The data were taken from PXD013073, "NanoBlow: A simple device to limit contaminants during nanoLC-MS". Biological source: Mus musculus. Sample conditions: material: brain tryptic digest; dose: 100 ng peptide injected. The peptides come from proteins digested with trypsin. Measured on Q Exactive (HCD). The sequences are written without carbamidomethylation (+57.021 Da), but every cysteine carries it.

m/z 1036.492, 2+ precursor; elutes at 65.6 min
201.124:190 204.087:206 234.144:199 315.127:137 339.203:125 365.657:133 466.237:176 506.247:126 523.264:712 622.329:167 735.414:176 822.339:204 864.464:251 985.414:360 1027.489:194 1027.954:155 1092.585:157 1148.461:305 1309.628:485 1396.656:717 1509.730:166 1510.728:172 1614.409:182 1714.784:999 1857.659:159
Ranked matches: {"TSEGSTLSGCDIELVGAGYR": "highly likely, 90%"}
Chemical formula: C85H138N24O34S
Explained intensity: 54%
Bonds covered: 9 of 19
Protein match: SH3-containing GRB2-like protein 3-interacting protein 1 (Sgip1, Q8VD37)
Residues: 770-789
Protein's organism: Mus musculus
Neutral mass: 2070.969 Da
Peptide ends: one end was not made by the enzyme
Peak identities:
201.124 190 LS internal
204.087 206 none
234.144 199 none
315.127 137 none
339.203 125 none
365.657 133 none
466.237 176 y4
506.247 126 none
523.264 712 y5
622.329 167 y6
735.414 176 y7
822.339 204 none
864.464 251 y8
985.414 360 none
1027.489 194 precursor-H2O^2
1027.954 155 precursor-NH3^2
1092.585 157 y10
1148.461 305 none
1309.628 485 y12
1396.656 717 y13
1509.730 166 y14
1510.728 172 y14 isotope
1614.409 182 none
1714.784 999 none
1857.659 159 none